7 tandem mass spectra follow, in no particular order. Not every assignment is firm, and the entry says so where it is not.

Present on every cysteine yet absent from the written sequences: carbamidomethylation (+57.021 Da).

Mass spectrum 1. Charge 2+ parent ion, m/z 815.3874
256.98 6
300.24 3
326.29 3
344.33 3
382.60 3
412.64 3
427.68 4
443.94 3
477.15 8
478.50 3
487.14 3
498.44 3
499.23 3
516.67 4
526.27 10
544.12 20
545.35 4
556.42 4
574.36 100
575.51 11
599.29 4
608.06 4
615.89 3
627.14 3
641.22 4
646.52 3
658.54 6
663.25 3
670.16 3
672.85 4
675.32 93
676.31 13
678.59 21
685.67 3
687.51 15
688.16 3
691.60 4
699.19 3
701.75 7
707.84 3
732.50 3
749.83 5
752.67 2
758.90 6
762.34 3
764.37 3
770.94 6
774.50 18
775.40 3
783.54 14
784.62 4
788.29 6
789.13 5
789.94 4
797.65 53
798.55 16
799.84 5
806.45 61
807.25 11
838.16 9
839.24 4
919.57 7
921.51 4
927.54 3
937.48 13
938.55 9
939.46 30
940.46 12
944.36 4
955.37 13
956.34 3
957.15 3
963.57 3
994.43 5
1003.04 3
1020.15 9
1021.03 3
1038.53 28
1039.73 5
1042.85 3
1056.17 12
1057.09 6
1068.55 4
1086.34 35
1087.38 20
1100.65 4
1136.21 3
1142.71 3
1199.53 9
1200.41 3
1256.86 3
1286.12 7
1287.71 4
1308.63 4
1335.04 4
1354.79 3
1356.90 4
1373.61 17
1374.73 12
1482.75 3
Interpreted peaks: y(5) 477.15, b(5)-H2O 526.27, b(5) or y(10)²⁺ 544.12, y(6) 574.36, y(6)+i 575.51, a(6) 663.25, y(7) 675.32, y(7)+i 676.31, y(13)²⁺ 687.51, a(7) 764.37, precursor-H2O²⁺ 806.45, b(8)-H2O 937.48, b(8)-H2O+i 938.55, y(9) 939.46, y(9)+i 940.46, b(8) 955.37, b(8)+i 956.34, b(9)-H2O 1038.53, b(9)-H2O+i 1039.73, y(10) 1086.34, y(10)+i 1087.38, y(11) 1199.53, y(11)+i 1200.41, y(13) 1373.61, y(13)+i 1374.73
Possible peptides:
1. IE[Methyl]SSIM[Oxidation]TYTPGGSEK: highly likely, 90%
Mods: methylation on E2 and oxidation on M6
Molecular formula: C69H112N16O27S
Calculated mass: 1628.7604 Da
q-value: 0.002

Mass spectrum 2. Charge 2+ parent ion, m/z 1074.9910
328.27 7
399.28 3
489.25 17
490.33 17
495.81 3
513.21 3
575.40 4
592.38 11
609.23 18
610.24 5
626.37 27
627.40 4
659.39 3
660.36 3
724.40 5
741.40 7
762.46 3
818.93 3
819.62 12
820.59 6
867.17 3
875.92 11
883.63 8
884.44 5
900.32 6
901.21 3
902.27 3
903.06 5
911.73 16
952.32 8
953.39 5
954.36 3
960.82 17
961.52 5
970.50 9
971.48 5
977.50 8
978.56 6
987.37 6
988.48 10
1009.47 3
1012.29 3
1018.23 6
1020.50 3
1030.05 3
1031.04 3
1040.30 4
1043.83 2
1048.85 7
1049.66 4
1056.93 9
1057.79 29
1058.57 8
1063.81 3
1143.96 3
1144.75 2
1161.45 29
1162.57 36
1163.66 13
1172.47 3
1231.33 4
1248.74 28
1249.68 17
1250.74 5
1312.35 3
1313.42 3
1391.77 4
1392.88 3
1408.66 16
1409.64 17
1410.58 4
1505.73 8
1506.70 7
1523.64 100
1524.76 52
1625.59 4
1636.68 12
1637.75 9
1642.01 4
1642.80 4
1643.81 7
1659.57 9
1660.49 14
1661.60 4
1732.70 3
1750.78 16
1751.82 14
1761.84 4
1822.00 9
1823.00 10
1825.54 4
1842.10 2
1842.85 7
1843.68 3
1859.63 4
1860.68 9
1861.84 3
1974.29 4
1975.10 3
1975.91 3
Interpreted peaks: b(3) 328.27, b(4) 399.28, y(4) 489.25, b(5) 513.21, b(6)-NH3 609.23, b(6)-NH3+i 610.24, b(6) 626.37, b(6)+i 627.40, y(6) 659.39, b(7)-NH3 724.40, b(7) 741.40, y(14)²⁺ 762.46, y(15)²⁺ 818.93, y(16)²⁺ 875.92, y(17)²⁺ 911.73, y(18)²⁺ 960.82, b(9)-H2O 970.50, y(9) 977.50, b(9) 988.48, y(11) 1161.45, b(11) 1172.47, y(12) 1248.74, y(12)+i 1249.68, y(13) 1408.66, y(13)+i 1409.64, y(14)-H2O 1505.73, y(14) 1523.64, y(14)+i 1524.76, y(15) 1636.68, y(15)+i 1637.75, b(16)-NH3 1643.81, b(16) 1660.49, b(16)+i 1661.60, y(16)-H2O 1732.70, y(16) 1750.78, y(16)+i 1751.82, b(17) 1761.84, y(17) 1822.00, y(17)+i 1823.00, b(18)-H2O 1842.85, b(18) 1860.68, b(18)+i 1861.84
Possible peptides:
1. NNVANIN[Deamidated]CSPSGTCGITVNR: almost certain, 99%
Mods: deamidation on N7
Molecular formula: C84H141N29O33S2
Calculated mass: 2147.9688 Da
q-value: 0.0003

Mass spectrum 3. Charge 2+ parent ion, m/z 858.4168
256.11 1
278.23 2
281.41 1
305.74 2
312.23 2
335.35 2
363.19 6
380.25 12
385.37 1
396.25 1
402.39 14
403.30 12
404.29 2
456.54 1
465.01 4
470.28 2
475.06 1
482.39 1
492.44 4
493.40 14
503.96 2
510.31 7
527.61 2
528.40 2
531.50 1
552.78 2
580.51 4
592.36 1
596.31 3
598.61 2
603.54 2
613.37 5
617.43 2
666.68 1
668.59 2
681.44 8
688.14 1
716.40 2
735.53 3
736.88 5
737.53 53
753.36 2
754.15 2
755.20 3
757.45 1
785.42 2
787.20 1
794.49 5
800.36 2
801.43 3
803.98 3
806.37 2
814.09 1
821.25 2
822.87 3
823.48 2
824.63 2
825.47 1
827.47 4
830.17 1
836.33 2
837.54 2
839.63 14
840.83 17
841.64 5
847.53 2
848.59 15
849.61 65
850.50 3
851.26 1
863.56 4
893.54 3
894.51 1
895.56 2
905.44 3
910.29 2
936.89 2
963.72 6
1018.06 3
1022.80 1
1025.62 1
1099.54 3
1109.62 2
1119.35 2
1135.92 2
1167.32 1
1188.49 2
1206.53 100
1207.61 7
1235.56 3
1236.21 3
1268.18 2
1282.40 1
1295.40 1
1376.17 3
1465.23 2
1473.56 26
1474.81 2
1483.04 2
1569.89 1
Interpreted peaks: a(3) 312.23, y(3) 363.19, b(4)-NH3 380.25, y(4)-H2O 402.39, b(5)-H2O 492.44, b(5)-NH3 493.40, b(5) 510.31, y(6) 681.44, y(14)²⁺ 737.53, y(7) 794.49, b(8) 823.48, precursor-H2O²⁺ 849.61, y(8) 893.54, y(8)+i 894.51, b(9)-NH3 905.44, y(10) 1109.62, y(11)-H2O 1188.49, y(11) 1206.53, y(11)+i 1207.61, y(14) 1473.56
Possible peptides:
1. QNPGLPSEVITCGESK: almost certain, 99%
Mods: only the fixed ones
Molecular formula: C71H118N20O27S
Calculated mass: 1714.8196 Da
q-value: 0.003

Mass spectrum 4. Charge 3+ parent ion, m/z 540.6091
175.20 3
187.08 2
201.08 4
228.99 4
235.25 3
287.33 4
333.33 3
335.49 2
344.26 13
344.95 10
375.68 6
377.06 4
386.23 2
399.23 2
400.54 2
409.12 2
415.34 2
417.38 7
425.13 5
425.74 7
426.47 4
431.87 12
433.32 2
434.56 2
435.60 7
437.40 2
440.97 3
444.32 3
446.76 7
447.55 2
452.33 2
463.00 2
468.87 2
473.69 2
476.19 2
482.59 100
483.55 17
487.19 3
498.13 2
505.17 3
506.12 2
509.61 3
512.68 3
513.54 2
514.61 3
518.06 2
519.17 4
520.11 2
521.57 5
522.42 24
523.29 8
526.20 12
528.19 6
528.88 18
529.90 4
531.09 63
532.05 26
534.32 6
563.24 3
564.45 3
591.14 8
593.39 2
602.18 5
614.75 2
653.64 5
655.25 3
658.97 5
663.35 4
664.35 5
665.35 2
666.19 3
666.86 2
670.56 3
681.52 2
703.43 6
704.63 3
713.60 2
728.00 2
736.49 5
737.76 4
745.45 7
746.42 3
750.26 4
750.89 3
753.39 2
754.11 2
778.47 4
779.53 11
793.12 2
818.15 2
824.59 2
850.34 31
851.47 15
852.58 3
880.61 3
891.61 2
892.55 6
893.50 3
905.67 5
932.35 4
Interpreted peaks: y(1) 175.20, b(6) 528.19, b(12)²⁺ 528.88, y(6) 750.26
Possible peptides:
1. QGTAAVATAVN[Deamidated]AFNQR: less likely, 30%
2. something unlisted: more likely than not, 70%

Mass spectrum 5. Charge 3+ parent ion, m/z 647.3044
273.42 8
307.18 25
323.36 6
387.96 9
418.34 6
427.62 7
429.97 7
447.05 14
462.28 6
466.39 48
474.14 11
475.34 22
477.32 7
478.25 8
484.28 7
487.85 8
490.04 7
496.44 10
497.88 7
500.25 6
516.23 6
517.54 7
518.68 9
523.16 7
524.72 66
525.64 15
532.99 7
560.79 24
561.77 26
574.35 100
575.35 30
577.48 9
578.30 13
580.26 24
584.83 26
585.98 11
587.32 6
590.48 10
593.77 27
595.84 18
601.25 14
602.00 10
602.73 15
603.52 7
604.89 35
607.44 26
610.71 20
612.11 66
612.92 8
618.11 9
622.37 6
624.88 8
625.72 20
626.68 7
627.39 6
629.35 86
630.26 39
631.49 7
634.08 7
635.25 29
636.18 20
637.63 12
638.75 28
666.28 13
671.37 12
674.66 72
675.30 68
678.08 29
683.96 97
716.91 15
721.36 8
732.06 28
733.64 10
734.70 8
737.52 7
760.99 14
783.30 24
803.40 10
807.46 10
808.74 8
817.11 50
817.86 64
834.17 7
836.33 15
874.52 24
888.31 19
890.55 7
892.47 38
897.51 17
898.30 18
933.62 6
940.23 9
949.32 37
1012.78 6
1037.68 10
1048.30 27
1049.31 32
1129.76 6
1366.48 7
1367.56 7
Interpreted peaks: y(2) 307.18, b(4)-H2O or y(8)²⁺ 447.05, b(9)²⁺ 475.34, y(9)²⁺ 496.44, b(10)²⁺ 524.72, y(5) 574.35, y(5)+i 575.35, b(11)-H2O²⁺ 595.84, b(11)²⁺ 604.89, b(13)-H2O²⁺ 674.66, b(6) 678.08, b(13)²⁺ 683.96, y(7) or b(14)²⁺ 732.06, b(15)²⁺ 760.99, b(16)²⁺ 817.86, b(8) 836.33, b(17)-H2O²⁺ 888.31, y(8) 892.47, b(17)²⁺ 897.51, b(9) 949.32, b(10) 1048.30, b(13) 1366.48
Possible peptides:
1. [Formyl]-SHDPNVGTLVCSAPGLCK: highly likely, 85%
2. something unlisted: less likely, 15%
Mods: formylation on the N-terminus
Molecular formula: C80H130N24O28S2
Calculated mass: 1938.8928 Da
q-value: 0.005

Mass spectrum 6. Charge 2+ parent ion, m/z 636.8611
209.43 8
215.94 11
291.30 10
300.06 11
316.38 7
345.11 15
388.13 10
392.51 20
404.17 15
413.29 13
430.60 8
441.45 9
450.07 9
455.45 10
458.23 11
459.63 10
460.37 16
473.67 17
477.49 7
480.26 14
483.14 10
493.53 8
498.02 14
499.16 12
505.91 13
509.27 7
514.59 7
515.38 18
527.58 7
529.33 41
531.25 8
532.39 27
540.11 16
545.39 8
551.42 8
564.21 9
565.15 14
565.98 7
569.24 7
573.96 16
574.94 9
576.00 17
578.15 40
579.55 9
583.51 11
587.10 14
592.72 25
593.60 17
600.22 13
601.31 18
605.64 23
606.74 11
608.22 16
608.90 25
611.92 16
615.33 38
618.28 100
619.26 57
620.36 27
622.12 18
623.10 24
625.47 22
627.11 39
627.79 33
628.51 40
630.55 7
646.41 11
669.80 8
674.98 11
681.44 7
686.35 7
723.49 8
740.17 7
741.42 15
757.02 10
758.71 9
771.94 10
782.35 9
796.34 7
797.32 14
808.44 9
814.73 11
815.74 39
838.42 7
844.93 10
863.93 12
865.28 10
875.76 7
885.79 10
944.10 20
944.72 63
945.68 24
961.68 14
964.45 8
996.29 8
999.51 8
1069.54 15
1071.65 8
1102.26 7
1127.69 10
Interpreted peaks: y(4)-H2O or b(4)-NH3 441.45, b(4) 458.23, b(5) 515.38, y(10)²⁺ 529.33, precursor-H2O²⁺ 627.79, b(7)-H2O 681.44, y(7) 758.71, y(8) 815.74, y(9) 944.72, y(9)+i 945.68
Possible peptides:
1. TNIQ[Deamidated]GIADALKK: almost certain, 98%
Mods: deamidation on Q4
Molecular formula: C55H97N15O19
Calculated mass: 1271.7085 Da
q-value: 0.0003

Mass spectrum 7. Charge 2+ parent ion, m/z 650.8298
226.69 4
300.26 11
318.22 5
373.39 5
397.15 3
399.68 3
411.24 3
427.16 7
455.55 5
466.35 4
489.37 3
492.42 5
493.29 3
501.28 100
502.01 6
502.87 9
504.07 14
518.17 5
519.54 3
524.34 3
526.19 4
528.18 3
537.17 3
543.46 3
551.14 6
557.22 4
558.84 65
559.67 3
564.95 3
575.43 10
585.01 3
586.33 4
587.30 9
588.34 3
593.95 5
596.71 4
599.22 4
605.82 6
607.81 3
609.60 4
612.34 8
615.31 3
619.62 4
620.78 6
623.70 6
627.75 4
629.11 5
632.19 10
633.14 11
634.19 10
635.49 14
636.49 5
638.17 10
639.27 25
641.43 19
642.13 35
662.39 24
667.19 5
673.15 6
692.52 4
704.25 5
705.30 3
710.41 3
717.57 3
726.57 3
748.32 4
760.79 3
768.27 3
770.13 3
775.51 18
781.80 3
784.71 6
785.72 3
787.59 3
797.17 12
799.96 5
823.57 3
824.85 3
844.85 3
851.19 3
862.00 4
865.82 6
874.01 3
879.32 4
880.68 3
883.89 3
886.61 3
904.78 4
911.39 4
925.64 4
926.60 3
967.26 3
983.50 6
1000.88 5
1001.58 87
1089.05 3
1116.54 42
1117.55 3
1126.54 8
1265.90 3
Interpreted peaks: b(3) 300.26, y(2) 318.22, b(4) 397.15, y(8)²⁺ 501.28, y(3) 504.07, b(5) 526.19, y(9)²⁺ 558.84, y(4) 575.43, b(6) 639.27, precursor-H2O²⁺ 642.13, y(5) 662.39, y(6) 775.51, b(8) 797.17, y(8) 1001.58, y(9) 1116.54, y(9)+i 1117.55, b(10) 1126.54
Possible peptides:
1. ALDPELSAWE[Methyl]R: highly likely, 90%
Mods: methylation on E10
Molecular formula: C58H89N15O19
Calculated mass: 1299.6459 Da
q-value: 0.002

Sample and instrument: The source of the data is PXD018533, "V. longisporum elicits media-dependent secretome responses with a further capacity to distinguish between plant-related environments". Organism: Verticillium longisporum. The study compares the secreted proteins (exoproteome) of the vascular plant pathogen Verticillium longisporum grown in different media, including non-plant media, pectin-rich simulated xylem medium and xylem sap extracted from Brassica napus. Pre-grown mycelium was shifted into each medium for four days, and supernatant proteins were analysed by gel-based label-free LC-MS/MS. Sample conditions: strain: Vl43; material: culture supernatant (exoproteome); medium: simulated xylem medium; time: 4 days in test medium after 4 days pre-culture. Proteins were subjected to digestion with trypsin. The instrument was LTQ Orbitrap Velos, and the fragmentation method was CID. Fragments were measured at unit resolution, so match them within 0.5 m/z.